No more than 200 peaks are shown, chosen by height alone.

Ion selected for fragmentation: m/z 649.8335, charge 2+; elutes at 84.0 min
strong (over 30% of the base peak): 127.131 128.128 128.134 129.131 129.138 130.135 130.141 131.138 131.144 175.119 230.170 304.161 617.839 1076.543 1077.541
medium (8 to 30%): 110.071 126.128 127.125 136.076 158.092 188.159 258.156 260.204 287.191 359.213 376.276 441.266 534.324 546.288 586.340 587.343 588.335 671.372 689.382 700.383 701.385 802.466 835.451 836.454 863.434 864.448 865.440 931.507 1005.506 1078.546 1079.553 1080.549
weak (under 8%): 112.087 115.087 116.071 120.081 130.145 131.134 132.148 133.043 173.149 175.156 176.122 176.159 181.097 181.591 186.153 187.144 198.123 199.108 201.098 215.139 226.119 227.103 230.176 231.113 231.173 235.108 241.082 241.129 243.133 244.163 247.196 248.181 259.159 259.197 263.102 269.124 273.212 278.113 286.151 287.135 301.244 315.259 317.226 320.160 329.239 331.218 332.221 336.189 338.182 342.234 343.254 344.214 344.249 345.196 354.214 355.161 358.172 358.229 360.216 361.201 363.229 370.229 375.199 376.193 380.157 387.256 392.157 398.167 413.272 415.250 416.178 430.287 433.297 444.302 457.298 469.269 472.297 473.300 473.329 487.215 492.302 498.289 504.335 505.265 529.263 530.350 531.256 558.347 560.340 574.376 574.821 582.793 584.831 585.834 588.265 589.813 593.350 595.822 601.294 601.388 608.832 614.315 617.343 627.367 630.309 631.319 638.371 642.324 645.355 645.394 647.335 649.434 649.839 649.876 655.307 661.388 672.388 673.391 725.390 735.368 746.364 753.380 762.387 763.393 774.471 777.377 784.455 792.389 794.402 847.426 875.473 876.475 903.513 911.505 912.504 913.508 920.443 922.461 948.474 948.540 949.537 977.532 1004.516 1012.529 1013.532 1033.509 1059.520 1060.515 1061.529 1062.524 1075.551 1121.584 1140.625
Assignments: precursor-CH4SO++ (617.839), whole tag (230.170), reporter ion (130.141), y1+ (175.119), reporter ion (129.131), reporter ion (131.144), reporter ion (130.135), reporter ion (128.134), reporter ion (129.138), reporter ion (131.138), reporter ion (127.131), y2+ (304.161), reporter ion (128.128), reporter ion (127.125), b5-CH4SO+ (689.382), reporter ion (126.128), y7+ (865.440), b4-CH4SO+ (588.335), y1-NH3+ (158.092), b7-CH4SO+ (931.507), b3-CH4SO+ (441.266), b6-CH4SO+ (802.466), y4+ (546.288), b1+ (287.191), immonium F (120.081), b2-CH4SO+ (370.229), y2-NH3+ (287.135), whole tag iso1 (231.173), y6+ (794.402), b5+ (753.380), y8-CH4SO+ (948.474), immonium R-NH3 (112.087), y5+ (647.335), b3+ (505.265), y2-H2O+ (286.151), a1+ (259.197), b5-H2O+ (735.368), y1+ iso1 (176.122), y5-NH3+ (630.309), y7-H2O+ (847.426), a5+ (725.390), y6-NH3+ (777.377), y4-NH3+ (529.263), y3-NH3+ (416.178), reporter ion (130.145), reporter ion iso1 (132.148), reporter ion (131.134)
What it could be:
1. [TMT6plex]-GM[Oxidation]AFTLEER (99%)
Formula: C53[13C]4H92N13[15N]O18S | Calculated mass: 1297.6539 Da | Precursor mass error: -1.1 ppm | Explained intensity: 56% | Bond coverage: 7 of 8 | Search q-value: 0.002

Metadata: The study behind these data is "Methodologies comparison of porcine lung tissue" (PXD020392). The sample comes from Sus scrofa domesticus. Sample details: material: lung tissue; tmt mix: control and hydrogen sulfide inhalation lung samples; fraction: fraction 4. Enzymatic digestion was performed using trypsin. Setup: Orbitrap Fusion Lumos, HCD.